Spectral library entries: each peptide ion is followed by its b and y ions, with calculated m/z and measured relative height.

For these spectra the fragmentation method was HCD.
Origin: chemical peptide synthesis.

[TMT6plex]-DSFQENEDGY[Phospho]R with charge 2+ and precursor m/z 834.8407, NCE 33
475.170|999 [y3]
1194.511|390 [b8]
345.197|350 [b1]
175.119|190 [y1]
836.399|190 [b5]
707.356|150 [b4]
579.298|140 [b3]
590.197|130 [y4]
833.283|130 [y6]
1324.484|130 [y10]
432.229|120 [b2]
1079.484|90 [b7]
950.442|70 [b6]
1494.562|50 [b10]
962.325|40 [y7]
1237.452|40 [y9]
719.240|30 [y5]
1251.533|30 [b9]
418.149|20 [y2]

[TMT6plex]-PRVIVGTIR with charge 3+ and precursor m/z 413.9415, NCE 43
175.119|999 [y1]
446.272|579 [y4]
242.166|549 [b2²⁺]
545.341|480 [y5]
426.287|310 [b6²⁺]
658.425|220 [y6]
348.242|140 [b4²⁺]
757.493|120 [y7]
291.700|110 [b3²⁺]
397.776|110 [b5²⁺]
288.203|100 [y2]
389.251|70 [y3]
695.477|60 [b4]
851.566|60 [b6]
476.811|50 [b7²⁺]
483.324|50 [b2]
582.393|40 [b3]
379.250|10 [y7²⁺]

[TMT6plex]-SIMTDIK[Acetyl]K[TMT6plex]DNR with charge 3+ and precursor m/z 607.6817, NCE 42
289.162|999 [y2]
777.401|360 [b5]
317.202|280 [b1]
430.286|240 [b2]
522.822|230 [y6²⁺]
175.119|210 [y1]
561.327|140 [b3]
766.942|100 [b9²⁺]
890.485|70 [b6]
662.374|60 [b4]
404.189|50 [y3]
823.963|40 [b10²⁺]
696.379|30 [y9²⁺]
1060.591|30 [b7]
1260.711|30 [y8]
466.280|20 [y5²⁺]
630.859|20 [y8²⁺]
709.428|20 [b8²⁺]
752.921|20 [y10²⁺]
761.447|20 [y4]
931.552|20 [y5]
1044.636|20 [y6]
381.227|10 [y4²⁺]
580.335|10 [y7²⁺]
1391.751|10 [y9]

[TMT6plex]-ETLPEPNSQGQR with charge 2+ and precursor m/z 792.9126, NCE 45
359.213|999 [b1]
460.260|999 [b2]
573.345|589 [b3]
786.385|589 [y7]
175.119|430 [y1]
799.440|250 [b5]
1012.481|220 [y9]
360.199|130 [y3]
575.290|110 [y5]
488.258|80 [y4]
303.178|50 [y2]
670.397|50 [b4]
1226.612|50 [y11]
689.333|40 [y6]
1125.565|40 [y10]
915.428|30 [y8]
1010.536|20 [b7]

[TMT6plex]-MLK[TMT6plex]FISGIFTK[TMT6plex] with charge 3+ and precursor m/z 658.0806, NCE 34
546.356|999 [b5²⁺]
881.529|989 [y6]
489.814|799 [b4²⁺]
624.392|769 [y3]
618.383|719 [b7²⁺]
674.925|629 [b8²⁺]
589.872|539 [b6²⁺]
794.497|420 [y5]
477.323|400 [y2]
748.459|340 [b9²⁺]
806.516|340 [y10²⁺]
416.280|330 [b3²⁺]
376.276|300 [y1]
361.211|220 [b1]
994.613|220 [y7]
1141.682|200 [y8]
749.974|190 [y9²⁺]
737.476|150 [y4]
798.983|150 [b10²⁺]
474.295|130 [b2]
1235.759|90 [b7]
978.621|70 [b4]
1091.705|70 [b5]
1348.843|70 [b8]
831.553|50 [b3]
1495.911|50 [b9]
1178.737|40 [b6]
312.700|10 [y3²⁺]

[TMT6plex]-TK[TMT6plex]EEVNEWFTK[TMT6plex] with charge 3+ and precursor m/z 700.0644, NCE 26
644.861|999 [b7²⁺]
737.901|699 [b8²⁺]
624.392|539 [y3]
811.435|430 [b9²⁺]
477.323|370 [y2]
810.471|330 [y4]
580.340|250 [b6²⁺]
523.318|240 [b5²⁺]
473.784|220 [b4²⁺]
376.276|130 [y1]
861.959|100 [b10²⁺]
1053.557|100 [y6]
409.263|90 [b3²⁺]
939.514|80 [y5]
1152.625|60 [y7]
1045.629|50 [b5]
1288.715|50 [b7]
884.488|40 [y10²⁺]
344.742|30 [b2²⁺]
1159.672|30 [b6]
405.739|20 [y4²⁺]
946.561|20 [b4]
1281.668|20 [y8]
1474.794|10 [b8]

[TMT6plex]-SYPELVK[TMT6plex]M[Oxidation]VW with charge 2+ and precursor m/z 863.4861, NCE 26
761.441|999 [b9²⁺]
480.266|559 [b2]
1246.707|509 [y8]
711.907|330 [b8²⁺]
638.389|250 [b7²⁺]
918.513|200 [b6]
317.202|190 [b1]
808.459|160 [y4]
706.361|140 [b4]
1409.770|140 [y9]
819.445|120 [b5]
907.527|100 [y5]
705.389|90 [y9²⁺]
623.857|80 [y8²⁺]
1020.611|50 [y6]